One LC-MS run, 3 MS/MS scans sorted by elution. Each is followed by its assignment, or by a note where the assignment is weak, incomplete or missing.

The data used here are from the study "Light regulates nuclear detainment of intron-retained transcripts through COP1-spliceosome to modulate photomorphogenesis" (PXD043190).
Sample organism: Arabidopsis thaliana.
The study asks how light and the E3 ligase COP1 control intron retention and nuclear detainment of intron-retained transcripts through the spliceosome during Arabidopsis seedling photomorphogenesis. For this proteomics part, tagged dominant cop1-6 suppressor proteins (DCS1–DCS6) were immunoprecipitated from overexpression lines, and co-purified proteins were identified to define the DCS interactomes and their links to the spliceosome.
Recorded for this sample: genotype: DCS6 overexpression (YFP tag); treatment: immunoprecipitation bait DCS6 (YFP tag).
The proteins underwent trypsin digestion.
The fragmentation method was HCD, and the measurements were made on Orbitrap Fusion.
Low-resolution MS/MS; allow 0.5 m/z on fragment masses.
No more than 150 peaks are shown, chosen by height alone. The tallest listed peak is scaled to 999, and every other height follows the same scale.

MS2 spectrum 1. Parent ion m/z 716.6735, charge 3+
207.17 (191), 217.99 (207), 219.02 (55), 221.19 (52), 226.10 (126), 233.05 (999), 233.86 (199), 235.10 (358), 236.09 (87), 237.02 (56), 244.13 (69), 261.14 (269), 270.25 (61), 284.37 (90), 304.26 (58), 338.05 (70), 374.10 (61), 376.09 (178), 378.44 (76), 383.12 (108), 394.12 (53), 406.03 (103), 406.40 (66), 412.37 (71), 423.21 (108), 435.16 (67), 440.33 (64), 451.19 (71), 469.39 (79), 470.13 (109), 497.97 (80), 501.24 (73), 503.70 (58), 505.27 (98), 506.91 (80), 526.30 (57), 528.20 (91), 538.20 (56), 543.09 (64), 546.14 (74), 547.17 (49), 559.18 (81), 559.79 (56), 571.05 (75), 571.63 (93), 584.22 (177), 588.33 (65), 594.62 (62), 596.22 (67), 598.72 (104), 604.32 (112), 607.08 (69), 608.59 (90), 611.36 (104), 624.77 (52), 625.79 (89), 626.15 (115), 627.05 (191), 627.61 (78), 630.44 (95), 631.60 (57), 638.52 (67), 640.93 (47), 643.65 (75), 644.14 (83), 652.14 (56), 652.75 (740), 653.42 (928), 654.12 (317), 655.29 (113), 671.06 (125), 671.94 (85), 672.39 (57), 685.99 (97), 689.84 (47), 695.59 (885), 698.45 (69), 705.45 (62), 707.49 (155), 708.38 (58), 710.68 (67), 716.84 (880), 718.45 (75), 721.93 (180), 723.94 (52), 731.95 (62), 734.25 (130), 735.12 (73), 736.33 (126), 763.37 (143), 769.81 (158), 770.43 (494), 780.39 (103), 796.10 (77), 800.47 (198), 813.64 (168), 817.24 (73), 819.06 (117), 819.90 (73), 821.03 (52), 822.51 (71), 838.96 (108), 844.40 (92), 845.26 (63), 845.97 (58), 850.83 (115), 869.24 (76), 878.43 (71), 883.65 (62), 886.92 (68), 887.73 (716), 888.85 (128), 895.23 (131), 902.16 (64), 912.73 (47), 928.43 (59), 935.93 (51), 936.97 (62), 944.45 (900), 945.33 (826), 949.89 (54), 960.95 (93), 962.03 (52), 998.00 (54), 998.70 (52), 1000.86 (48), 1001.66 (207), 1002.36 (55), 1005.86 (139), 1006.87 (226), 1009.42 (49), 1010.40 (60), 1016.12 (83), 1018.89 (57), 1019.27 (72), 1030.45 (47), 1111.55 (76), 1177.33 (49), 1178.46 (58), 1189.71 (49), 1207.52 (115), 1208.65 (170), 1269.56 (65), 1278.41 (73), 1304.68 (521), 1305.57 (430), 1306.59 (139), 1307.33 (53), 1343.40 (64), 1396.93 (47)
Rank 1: M(ox)IDFSPHPPTFQNDVSTAK
Chance of being right: 99%
Precursor mass error: -0.3 ppm
Specificity: one end was not made by the enzyme
Peak labels: y2+ = 217.99 | a2+ = 233.05 | b2+ = 261.14 | b3+ = 376.09 | y4+ = 406.03 | y5+ or y9++ = 505.27 | y11++ = 604.32 | y12++ = 652.75 | y7+ = 734.25 | y7+ isotope = 735.12 | y14++ = 769.81 | y15++ or b14-H2O++ = 813.64 | b7+ = 844.40 | b7+ isotope = 845.26 | y16++ = 886.92 | y17++ = 944.45 | b18++ = 1001.66 | y9+ = 1009.42 | y11+ = 1207.52 | y12+ = 1304.68 | y12+ isotope = 1305.57

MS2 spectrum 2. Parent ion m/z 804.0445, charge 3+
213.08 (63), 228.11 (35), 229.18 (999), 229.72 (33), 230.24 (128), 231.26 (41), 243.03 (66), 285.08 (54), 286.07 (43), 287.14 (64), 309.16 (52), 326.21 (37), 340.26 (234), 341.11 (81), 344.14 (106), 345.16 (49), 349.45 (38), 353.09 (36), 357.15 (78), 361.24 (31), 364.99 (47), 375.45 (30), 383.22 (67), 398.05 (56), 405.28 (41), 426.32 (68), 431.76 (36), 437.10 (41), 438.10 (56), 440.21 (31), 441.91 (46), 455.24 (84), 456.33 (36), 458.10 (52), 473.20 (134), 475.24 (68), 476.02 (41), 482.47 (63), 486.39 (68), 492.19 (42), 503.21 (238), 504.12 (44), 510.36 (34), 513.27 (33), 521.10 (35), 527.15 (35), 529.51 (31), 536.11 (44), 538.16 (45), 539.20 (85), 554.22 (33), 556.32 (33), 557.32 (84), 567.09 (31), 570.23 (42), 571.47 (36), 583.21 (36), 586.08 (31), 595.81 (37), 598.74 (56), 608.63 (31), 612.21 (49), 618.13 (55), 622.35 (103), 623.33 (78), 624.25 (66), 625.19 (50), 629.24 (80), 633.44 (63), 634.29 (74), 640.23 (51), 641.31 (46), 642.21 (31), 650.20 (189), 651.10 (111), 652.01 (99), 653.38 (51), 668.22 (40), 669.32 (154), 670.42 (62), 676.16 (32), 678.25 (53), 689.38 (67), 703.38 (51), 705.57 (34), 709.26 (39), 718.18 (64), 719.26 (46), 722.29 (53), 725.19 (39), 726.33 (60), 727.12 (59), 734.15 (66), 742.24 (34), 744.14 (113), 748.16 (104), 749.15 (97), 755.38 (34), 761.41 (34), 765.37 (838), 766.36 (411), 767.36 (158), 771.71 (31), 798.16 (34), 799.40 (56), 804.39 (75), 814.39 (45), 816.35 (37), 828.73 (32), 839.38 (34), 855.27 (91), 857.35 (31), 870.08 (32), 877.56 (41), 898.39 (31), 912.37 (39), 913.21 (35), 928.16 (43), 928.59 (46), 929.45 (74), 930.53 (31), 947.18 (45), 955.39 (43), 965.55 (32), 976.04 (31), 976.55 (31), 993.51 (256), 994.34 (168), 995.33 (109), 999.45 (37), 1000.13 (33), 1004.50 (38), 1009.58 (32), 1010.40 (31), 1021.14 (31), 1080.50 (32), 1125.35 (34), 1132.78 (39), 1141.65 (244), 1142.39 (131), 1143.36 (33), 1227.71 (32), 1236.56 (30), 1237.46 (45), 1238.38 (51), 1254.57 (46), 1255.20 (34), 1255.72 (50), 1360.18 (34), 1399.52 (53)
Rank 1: INGLDGVGEGNDLYPGGQYFDPL
Chance of being right: 99%
Precursor mass error: -0.3 ppm
Protein's organism: Arabidopsis thaliana
Specificity: one end was not made by the enzyme
Peak labels: b2+ = 228.11 | y2+ = 229.18 | b3+ = 285.08 | y3+ = 344.14 | y4-H2O+ = 473.20 | b5+ = 513.27 | b6+ = 570.23 | b7+ = 669.32 | b7+ isotope = 670.42 | b8+ = 726.33 | y6-NH3+ = 765.37 | y6-NH3+ isotope = 766.36 | y7+ = 839.38 | b9+ = 855.27 | y9+ = 993.51 | y9+ isotope = 994.34 | b12+ = 1141.65 | b13+ = 1254.57

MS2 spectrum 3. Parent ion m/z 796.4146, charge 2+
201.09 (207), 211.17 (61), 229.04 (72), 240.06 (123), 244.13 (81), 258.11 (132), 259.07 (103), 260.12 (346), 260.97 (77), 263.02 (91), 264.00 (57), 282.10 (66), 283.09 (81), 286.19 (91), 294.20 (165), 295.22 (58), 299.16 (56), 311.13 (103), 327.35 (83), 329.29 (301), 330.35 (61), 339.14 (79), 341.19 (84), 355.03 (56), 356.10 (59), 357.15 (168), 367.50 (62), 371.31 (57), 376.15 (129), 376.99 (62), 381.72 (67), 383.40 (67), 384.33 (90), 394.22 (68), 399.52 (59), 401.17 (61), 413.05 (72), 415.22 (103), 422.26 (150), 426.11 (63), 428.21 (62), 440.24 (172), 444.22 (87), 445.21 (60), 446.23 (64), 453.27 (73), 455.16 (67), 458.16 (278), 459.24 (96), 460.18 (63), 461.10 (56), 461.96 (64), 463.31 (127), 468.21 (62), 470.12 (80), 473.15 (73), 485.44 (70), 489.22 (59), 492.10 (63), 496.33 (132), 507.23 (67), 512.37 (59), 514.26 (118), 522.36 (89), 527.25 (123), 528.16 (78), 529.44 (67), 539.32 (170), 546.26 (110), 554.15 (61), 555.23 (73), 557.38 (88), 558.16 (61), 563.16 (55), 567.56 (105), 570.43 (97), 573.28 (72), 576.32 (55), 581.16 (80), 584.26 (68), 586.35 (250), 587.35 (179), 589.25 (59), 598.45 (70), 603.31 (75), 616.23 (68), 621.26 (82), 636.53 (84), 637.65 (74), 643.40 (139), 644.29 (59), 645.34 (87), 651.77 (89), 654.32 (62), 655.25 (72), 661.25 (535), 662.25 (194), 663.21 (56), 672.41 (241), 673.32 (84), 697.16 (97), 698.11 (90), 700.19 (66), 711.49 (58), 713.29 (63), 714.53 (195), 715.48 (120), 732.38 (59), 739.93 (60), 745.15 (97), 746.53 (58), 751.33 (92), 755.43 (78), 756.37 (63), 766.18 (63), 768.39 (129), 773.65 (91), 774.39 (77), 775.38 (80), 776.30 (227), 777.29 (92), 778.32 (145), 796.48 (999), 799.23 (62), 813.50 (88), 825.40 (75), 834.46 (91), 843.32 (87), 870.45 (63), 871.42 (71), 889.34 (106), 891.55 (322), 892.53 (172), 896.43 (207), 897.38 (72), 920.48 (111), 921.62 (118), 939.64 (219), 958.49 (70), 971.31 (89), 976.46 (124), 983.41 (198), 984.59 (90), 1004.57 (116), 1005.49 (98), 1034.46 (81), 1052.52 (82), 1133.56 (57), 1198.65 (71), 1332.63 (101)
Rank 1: VTGVSIDPTSLFDIQ
Chance of being right: 80%
Peak labels: b2+ = 201.09 | b3-H2O+ = 240.06 | b3+ = 258.11 | y2+ = 260.12 | b4-H2O+ = 339.14 | b4+ = 357.15 | b5-H2O+ = 426.11 | b5+ = 444.22 | y4+ = 522.36 | b6-H2O+ = 539.32 | b6+ = 557.38 | b7-H2O+ = 654.32 | b7+ = 672.41 | b7+ isotope = 673.32 | b8-H2O+ = 751.33 | b9+ = 870.45 | y8+ = 920.48 | b11-H2O+ = 1052.52 | b13+ = 1332.63